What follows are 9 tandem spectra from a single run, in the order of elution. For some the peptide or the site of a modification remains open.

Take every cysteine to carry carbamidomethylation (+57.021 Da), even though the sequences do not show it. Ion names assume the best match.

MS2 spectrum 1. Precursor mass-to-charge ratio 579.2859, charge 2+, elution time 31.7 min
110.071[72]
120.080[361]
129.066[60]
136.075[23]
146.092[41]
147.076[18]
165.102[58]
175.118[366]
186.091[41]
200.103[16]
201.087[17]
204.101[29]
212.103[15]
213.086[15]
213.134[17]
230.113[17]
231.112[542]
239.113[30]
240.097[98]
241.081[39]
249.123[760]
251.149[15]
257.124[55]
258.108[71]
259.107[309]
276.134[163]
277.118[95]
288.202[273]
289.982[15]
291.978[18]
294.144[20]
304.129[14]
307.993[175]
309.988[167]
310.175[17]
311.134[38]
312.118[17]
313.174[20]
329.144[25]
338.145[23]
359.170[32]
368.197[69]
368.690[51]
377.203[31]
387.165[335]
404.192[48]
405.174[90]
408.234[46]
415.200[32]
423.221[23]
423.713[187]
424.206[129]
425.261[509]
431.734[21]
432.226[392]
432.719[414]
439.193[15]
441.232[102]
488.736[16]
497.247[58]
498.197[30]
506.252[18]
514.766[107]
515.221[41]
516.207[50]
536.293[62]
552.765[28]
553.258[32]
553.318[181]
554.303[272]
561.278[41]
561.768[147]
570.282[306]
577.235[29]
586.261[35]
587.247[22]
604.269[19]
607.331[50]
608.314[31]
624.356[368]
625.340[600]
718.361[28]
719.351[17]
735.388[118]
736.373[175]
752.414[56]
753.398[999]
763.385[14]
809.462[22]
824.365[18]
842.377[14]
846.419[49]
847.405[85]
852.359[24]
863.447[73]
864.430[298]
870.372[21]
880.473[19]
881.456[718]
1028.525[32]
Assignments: 175.118: y1+, 288.202: y2+, 425.261: y3+, 554.303: y4+, 625.340: y5+, 313.174: y5++, 753.398: y6+, 377.203: y6++, 881.456: y7+, 441.232: y7++, 1028.525: y8+, 514.766: y8++, 277.118: b2+, 405.174: b3+, 604.269: b5+, 870.372: b7+, 408.234: y3-NH3+, 536.293: y4-H2O+, 608.314: y5-NH3+, 736.373: y6-NH3+, 368.690: y6-NH3++, 864.430: y7-NH3+, 432.719: y7-NH3++, 506.252: y8-NH3++, 259.107: b2-H2O+, 387.165: b3-H2O+, 515.221: b4-H2O+, 516.207: b4-NH3+, 586.261: b5-H2O+, 587.247: b5-NH3+, 852.359: b7-H2O+, 249.123: a2+, 842.377: a7+, 570.282: precursor-H2O++, 200.103: int(QA), 201.087: int(AQ[+0.9840]), 251.149: int(HL), 257.124: int(QQ), 276.134: int(FQ), 329.144: int(QAQ[+0.9840]), 338.145: int(AQ[+0.9840]H), 404.192: int(FQQ), 110.071: H immonium, 120.080: F immonium
Candidate peptides:
1. EFQQAQ[+0.9840]HLR | 99%
Chemical formula: C50H76N16O16

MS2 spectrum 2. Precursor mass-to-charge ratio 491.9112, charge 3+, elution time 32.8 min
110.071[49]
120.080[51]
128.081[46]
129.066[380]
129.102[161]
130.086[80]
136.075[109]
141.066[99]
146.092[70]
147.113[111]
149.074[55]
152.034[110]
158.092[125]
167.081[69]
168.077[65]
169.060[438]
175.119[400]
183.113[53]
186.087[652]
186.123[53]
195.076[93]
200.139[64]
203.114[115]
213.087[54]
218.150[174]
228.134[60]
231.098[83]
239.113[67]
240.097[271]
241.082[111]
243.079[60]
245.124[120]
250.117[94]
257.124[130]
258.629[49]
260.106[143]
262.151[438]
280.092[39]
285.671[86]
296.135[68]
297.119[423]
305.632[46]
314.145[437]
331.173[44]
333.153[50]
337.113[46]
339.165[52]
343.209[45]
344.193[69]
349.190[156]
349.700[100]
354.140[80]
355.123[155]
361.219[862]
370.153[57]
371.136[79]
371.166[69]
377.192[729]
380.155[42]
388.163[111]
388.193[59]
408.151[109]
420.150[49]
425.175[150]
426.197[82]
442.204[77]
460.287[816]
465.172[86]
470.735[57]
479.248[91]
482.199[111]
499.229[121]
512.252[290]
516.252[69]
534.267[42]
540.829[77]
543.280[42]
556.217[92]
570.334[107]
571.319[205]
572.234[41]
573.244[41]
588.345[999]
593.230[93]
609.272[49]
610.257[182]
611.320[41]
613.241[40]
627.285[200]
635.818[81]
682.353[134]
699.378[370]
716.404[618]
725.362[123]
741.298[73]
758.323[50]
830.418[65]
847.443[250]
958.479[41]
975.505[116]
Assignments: 175.119: y1+, 262.151: y2+, 361.219: y3+, 460.287: y4+, 588.345: y5+, 716.404: y6+, 847.443: y7+, 975.505: y8+, 186.087: b2+, 314.145: b3+, 371.166: b4+, 499.229: b5+, 627.285: b6+, 758.323: b7+, 245.124: y2-NH3+, 343.209: y3-H2O+, 344.193: y3-NH3+, 570.334: y5-H2O+, 571.319: y5-NH3+, 285.671: y5-H2O++, 699.378: y6-NH3+, 349.700: y6-H2O++, 830.418: y7-NH3+, 958.479: y8-NH3+, 479.248: y8-H2O++, 543.280: y9-H2O++, 635.818: y11-H2O++, 168.077: b2-H2O+, 169.060: b2-NH3+, 296.135: b3-H2O+, 297.119: b3-NH3+, 354.140: b4-NH3+, 482.199: b5-NH3+, 609.272: b6-H2O+, 610.257: b6-NH3+, 741.298: b7-NH3+, 158.092: a2+, 200.139: int(QV-CO), 228.134: int(QV), 257.124: int(QQ), 260.106: int(QM), 388.163: int(QQM), 442.204: int(QQGQ)
Candidate peptides:
1. GQQGQQMQQVVSR | 99%
Chemical formula: C58H100N22O21S

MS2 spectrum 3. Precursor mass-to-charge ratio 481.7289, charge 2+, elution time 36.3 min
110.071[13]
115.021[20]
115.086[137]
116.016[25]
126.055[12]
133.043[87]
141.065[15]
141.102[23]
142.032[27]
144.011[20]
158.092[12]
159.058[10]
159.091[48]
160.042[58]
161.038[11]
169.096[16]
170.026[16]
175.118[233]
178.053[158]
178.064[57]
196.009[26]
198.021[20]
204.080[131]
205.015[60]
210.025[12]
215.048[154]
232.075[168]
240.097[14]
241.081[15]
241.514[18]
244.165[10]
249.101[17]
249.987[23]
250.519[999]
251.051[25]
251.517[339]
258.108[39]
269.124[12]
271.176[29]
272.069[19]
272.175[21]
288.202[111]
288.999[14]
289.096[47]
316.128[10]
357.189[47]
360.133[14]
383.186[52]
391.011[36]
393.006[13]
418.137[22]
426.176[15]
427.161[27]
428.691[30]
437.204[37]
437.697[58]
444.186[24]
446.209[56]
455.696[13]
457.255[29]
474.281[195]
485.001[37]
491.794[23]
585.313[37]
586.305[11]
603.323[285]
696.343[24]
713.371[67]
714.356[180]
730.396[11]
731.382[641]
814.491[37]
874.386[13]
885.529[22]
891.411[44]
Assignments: 175.118: y1+, 288.202: y2+, 474.281: y3+, 603.323: y4+, 731.382: y5+, 891.411: y6+, 446.209: y6++, 232.075: b2+, 360.133: b3+, 158.092: y1-NH3+, 271.176: y2-NH3+, 457.255: y3-NH3+, 585.313: y4-H2O+, 714.356: y5-NH3+, 874.386: y6-NH3+, 437.697: y6-NH3++, 204.080: a2+, 258.108: int(QQ[+0.9840]), 289.096: int(CQ), 316.128: int(Q[+0.9840]W), 418.137: int(CQQ[+0.9840]), 444.186: int(QQ[+0.9840]W), 133.043: C(cam) immonium, 159.091: W immonium
Candidate peptides:
1. ACQQ[+0.9840]WIR | 99%
Chemical formula: C41H63N13O12S

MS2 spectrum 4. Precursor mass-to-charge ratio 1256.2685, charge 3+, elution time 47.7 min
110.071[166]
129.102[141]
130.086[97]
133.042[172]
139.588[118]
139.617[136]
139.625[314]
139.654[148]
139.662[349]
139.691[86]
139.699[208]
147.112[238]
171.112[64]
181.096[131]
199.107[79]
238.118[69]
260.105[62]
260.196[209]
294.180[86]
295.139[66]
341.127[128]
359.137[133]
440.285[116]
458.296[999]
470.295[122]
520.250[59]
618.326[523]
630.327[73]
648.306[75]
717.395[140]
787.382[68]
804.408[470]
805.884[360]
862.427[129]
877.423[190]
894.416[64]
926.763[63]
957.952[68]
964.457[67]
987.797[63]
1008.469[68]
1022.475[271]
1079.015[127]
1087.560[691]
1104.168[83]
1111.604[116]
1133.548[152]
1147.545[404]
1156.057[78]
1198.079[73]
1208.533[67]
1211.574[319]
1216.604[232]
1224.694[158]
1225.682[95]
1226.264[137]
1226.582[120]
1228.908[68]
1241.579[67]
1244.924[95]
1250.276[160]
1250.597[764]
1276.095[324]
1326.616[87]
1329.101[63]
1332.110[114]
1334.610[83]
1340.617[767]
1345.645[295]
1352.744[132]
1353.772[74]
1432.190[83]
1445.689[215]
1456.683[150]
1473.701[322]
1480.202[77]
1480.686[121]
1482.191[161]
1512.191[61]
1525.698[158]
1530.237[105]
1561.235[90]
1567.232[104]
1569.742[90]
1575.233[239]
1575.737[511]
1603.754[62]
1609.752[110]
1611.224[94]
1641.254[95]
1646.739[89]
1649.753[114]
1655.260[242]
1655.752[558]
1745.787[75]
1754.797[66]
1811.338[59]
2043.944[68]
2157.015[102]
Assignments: 147.112: y1+, 260.196: y2+, 458.296: y4+, 618.326: y5+, 717.395: y6+, 877.423: y7+, 1087.560: y9+, 1216.604: y10+, 1345.645: y11+, 1473.701: y12+, 805.884: y13++, 862.427: y14++, 1482.191: y24++, 295.139: b3+, 520.250: b5+, 648.306: b6+, 804.408: b7+, 1111.604: b10+, 1352.744: b12+, 957.952: b16++, 2043.944: b17+, 1022.475: b17++, 2157.015: b18+, 1079.015: b18++, 1147.545: b19++, 1211.574: b20++, 1276.095: b21++, 1340.617: b22++, 1445.689: b24++, 1525.698: b25++, 1575.233: b26++, 1655.260: b27++, 129.102: y1-H2O+, 130.086: y1-NH3+, 440.285: y4-H2O+, 1456.683: y12-NH3+, 787.382: b7-NH3+, 1332.110: b22-NH3++, 1646.739: b27-NH3++, 1745.787: b29-NH3++, 1250.597: precursor-NH3+++, 171.112: int(PT-CO), 181.096: int(PT-H2O), 199.107: int(PT), 260.105: int(CV), 341.127: int(CPT-H2O), 359.137: int(CPT), 110.071: H immonium, 133.042: C(cam) immonium, 1575.737: b26++ isotope, 1655.752: b27++ isotope
Candidate peptides:
1. PQS[-18.0106]PQQRPPLLQQCCNELHQEEPLCVCPTLK | 85%
Chemical formula: C159H256N48O50S4

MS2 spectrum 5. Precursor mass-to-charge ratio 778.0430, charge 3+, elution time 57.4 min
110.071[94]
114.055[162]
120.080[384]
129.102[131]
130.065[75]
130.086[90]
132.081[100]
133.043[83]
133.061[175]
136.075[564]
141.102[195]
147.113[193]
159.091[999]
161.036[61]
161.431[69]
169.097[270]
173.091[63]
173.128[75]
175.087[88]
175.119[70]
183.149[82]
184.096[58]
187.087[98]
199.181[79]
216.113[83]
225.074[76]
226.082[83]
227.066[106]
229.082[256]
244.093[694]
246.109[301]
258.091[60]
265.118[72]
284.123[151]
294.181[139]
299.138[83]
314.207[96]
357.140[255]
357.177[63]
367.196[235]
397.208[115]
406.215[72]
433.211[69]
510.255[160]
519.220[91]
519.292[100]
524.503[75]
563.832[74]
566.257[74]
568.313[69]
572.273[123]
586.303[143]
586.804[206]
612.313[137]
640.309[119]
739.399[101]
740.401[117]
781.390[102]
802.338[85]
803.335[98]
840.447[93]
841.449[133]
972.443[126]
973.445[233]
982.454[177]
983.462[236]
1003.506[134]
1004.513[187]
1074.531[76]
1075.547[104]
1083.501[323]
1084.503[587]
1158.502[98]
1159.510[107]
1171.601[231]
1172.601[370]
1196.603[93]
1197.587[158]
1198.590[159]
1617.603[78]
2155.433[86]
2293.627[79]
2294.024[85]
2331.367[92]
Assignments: 147.113: y1+, 367.196: y3+, 739.399: y7+, 840.447: y8+, 1003.506: y9+, 1171.601: y11+, 586.303: y11++, 519.220: b6+, 802.338: b9+, 972.443: b11+, 129.102: y1-H2O+, 130.086: y1-NH3+, 187.087: b2-H2O+, 284.123: int(EPG), 357.177: int(GELG), 397.208: int(PGEL), 433.211: int(PAYT), 640.309: int(PGELGW), 120.080: F immonium, 136.075: Y immonium, 159.091: W immonium, 586.804: y11++ isotope, 740.401: y7+ isotope, 803.335: b9+ isotope, 841.449: y8+ isotope, 973.445: b11+ isotope, 1004.513: y9+ isotope, 1172.601: y11+ isotope
Candidate peptides:
1. FGGGAEPGELGWPAYTTATVYGK as its M+3 isotope | 90%
Chemical formula: C108H153N25O33

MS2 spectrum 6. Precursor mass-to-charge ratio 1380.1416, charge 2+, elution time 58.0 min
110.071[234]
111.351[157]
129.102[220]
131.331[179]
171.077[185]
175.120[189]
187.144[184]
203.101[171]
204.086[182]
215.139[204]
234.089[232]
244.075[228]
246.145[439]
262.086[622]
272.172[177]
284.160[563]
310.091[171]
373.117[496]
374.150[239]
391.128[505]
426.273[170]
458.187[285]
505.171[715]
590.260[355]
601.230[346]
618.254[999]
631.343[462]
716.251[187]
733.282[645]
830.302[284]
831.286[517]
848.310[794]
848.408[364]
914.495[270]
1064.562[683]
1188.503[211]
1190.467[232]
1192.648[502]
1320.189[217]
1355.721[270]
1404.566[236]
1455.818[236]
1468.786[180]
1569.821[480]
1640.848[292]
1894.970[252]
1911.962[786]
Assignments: 246.145: y2+, 1064.562: y10+, 1192.648: y11+, 1355.721: y12+, 1569.821: y14+, 1640.848: y15+, 1911.962: y18+, 262.086: b2+, 391.128: b3+, 505.171: b4+, 618.254: b5+, 733.282: b6+, 848.310: b7+, 1190.467: b11+, 1404.566: b13+, 244.075: b2-H2O+, 373.117: b3-H2O+, 601.230: b5-NH3+, 716.251: b6-NH3+, 830.302: b7-H2O+, 831.286: b7-NH3+, 234.089: a2+, 590.260: a5+, 187.144: int(TL-CO), 215.139: int(TL), 426.273: int(KPSL), 458.187: int(NLDD), 631.343: int(PSLGYI)
Candidate peptides:
1. CTENLDDPSSADVYKPSLGYISTLN | 99%
Chemical formula: C118H183N29O45S

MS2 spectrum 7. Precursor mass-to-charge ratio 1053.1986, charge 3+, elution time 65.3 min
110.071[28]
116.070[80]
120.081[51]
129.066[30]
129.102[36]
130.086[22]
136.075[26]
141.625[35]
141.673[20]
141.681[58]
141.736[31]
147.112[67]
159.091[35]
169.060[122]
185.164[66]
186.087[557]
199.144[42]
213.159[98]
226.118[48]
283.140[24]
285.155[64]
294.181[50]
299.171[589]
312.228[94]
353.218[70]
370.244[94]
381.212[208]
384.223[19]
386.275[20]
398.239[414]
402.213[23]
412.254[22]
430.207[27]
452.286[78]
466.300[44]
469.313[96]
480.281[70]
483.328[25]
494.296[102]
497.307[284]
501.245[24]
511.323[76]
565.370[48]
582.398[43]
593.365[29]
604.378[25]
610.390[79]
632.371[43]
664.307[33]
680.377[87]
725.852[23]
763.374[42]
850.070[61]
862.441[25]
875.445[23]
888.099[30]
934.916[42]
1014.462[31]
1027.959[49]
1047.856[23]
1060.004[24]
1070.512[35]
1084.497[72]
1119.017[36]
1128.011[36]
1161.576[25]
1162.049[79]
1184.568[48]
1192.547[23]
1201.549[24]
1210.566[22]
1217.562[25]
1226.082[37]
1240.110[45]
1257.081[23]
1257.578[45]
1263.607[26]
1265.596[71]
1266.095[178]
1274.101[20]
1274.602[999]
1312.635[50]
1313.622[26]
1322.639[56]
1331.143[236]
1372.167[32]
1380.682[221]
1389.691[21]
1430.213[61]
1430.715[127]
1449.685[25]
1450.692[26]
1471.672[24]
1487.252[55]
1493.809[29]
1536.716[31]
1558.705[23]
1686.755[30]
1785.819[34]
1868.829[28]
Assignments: -
Candidate peptides: not identified

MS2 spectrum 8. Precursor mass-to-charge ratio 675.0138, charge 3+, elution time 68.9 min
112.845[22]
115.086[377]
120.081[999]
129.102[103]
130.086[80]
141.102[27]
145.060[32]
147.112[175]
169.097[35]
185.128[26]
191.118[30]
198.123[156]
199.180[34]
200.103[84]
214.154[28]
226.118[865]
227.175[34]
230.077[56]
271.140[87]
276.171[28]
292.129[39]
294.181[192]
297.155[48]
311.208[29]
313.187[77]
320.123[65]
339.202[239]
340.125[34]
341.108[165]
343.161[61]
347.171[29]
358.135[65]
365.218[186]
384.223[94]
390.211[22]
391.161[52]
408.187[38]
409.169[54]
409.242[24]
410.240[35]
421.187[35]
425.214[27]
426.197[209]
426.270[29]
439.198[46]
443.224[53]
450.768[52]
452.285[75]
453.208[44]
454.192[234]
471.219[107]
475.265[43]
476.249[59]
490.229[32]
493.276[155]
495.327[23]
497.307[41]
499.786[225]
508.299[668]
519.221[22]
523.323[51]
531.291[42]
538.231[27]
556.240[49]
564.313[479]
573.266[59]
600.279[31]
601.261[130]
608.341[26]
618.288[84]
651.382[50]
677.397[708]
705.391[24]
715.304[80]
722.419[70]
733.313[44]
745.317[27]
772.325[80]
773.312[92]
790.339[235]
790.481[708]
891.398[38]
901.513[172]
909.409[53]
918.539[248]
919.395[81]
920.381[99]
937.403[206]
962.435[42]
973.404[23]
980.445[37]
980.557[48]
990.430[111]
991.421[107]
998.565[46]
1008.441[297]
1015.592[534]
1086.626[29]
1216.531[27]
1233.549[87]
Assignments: 147.112: y1+, 294.181: y2+, 365.218: y3+, 493.276: y4+, 564.313: y5+, 677.397: y6+, 339.202: y6++, 790.481: y7+, 918.539: y8+, 1015.592: y9+, 508.299: y9++, 1086.626: y10+, 358.135: b3+, 471.219: b4+, 618.288: b5+, 733.313: b6+, 790.339: b7+, 937.403: b8+, 1008.441: b9+, 1233.549: b11+, 129.102: y1-H2O+, 130.086: y1-NH3+, 276.171: y2-H2O+, 475.265: y4-H2O+, 476.249: y4-NH3+, 901.513: y8-NH3+, 998.565: y9-NH3+, 499.786: y9-NH3++, 340.125: b3-H2O+, 341.108: b3-NH3+, 453.208: b4-H2O+, 454.192: b4-NH3+, 600.279: b5-H2O+, 601.261: b5-NH3+, 715.304: b6-H2O+, 772.325: b7-H2O+, 773.312: b7-NH3+, 919.395: b8-H2O+, 920.381: b8-NH3+, 990.430: b9-H2O+, 991.421: b9-NH3+, 1216.531: b11-NH3+, 443.224: a4+, 909.409: a8+, 980.445: a9+, 141.102: int(AP-CO), 169.097: int(AP), 185.128: int(LA), 198.123: int(PQ-CO), 199.180: int(IL-CO), 200.103: int(AQ), 226.118: int(PQ), 227.175: int(IL), 230.077: int(N[+0.9840]N), 271.140: int(AQA), 297.155: int(APQ), 313.187: int(LAQ), 320.123: int(FN[+0.9840]G), 343.161: int(N[+0.9840]NI), 347.171: int(QAF), 384.223: int(LAQA), 391.161: int(N[+0.9840]GFA), 410.240: int(APQI), 426.270: int(QILA), 452.285: int(PQIL), 490.229: int(N[+0.9840]NIF), 523.323: int(PQILA), 651.382: int(PQILAQ), 120.081: F immonium
Candidate peptides:
1. QN[+0.9840]NIFN[+0.9840]GFAPQILAQAFK | 55%
2. QNN[+0.9840]IFN[+0.9840]GFAPQILAQAFK | 40%
These differ only in where the modification sits.

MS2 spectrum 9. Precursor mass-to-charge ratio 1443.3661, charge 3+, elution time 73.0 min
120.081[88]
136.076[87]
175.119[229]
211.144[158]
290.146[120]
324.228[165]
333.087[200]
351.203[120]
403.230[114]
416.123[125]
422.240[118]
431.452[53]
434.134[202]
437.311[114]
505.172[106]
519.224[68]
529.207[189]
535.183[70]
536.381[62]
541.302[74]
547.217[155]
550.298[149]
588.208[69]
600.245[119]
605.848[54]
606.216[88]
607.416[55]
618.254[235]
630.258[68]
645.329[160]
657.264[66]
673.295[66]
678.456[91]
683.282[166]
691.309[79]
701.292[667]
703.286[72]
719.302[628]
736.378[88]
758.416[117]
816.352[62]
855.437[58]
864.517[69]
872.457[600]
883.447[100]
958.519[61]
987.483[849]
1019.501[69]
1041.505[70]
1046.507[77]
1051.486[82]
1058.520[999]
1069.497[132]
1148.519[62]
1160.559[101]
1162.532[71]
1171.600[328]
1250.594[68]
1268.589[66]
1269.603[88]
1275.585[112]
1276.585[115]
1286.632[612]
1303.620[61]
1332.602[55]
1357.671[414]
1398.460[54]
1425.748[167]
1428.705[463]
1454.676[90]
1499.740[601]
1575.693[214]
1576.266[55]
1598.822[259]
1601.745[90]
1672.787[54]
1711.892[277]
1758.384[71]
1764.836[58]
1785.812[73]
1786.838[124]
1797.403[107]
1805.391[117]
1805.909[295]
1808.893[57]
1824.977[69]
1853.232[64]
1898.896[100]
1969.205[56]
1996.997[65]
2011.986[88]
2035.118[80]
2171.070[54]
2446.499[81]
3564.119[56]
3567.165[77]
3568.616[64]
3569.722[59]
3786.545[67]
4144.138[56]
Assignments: 175.119: y1+, 290.146: y2+, 403.230: y3+, 645.329: y5+, 758.416: y6+, 872.457: y7+, 987.483: y8+, 1058.520: y9+, 1171.600: y10+, 1286.632: y11+, 1357.671: y12+, 1428.705: y13+, 1499.740: y14+, 1598.822: y15+, 1711.892: y16+, 1824.977: y17+, 2035.118: y19+, 1805.391: y33++, 333.087: b3+, 434.134: b4+, 547.217: b5+, 618.254: b6+, 719.302: b7+, 816.352: b8+, 1069.497: b11+, 1268.589: b13+, 1454.676: b14+, 1601.745: b15+, 855.437: y7-NH3+, 1041.505: y9-NH3+, 1269.603: y11-NH3+, 416.123: b4-H2O+, 529.207: b5-H2O+, 600.245: b6-H2O+, 701.292: b7-H2O+, 1051.486: b11-H2O+, 1250.594: b13-H2O+, 519.224: a5+, 691.309: a7+, 211.144: int(PL), 324.228: int(PLI), 351.203: int(PPGV), 422.240: int(PPGVA), 437.311: int(PLIL), 536.381: int(PLILV), 550.298: int(PPGVAQ), 607.416: int(PLILVA), 120.081: F immonium, 136.076: Y immonium, 1805.909: y33++ isotope
Candidate peptides:
1. CGDTIATPPGVAQWFYNN[+0.9840]GNEPLILVAAADIAN[+0.9840]NLNQLDR | 70%
2. CGDTIATPPGVAQWFYN[+0.9840]NGNEPLILVAAADIAN[+0.9840]NLNQLDR | 15%
3. CGDTIATPPGVAQWFYNNGN[+0.9840]EPLILVAAADIAN[+0.9840]NLNQLDR | 10%
These differ only in where the modification sits.

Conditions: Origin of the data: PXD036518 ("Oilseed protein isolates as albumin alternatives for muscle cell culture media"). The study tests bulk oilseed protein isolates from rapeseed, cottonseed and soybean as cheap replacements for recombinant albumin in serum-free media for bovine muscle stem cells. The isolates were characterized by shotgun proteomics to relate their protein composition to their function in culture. Conditions of this sample: organism: Brassica napus; material: rapeseed protein isolate; extract: alkaline extraction, acid precipitation, soluble at pH 7.2, ultrafiltration 3 kDa. Protein digestion was performed with trypsin. MS2 spectra: HCD, acquired on Orbitrap Exploris 480.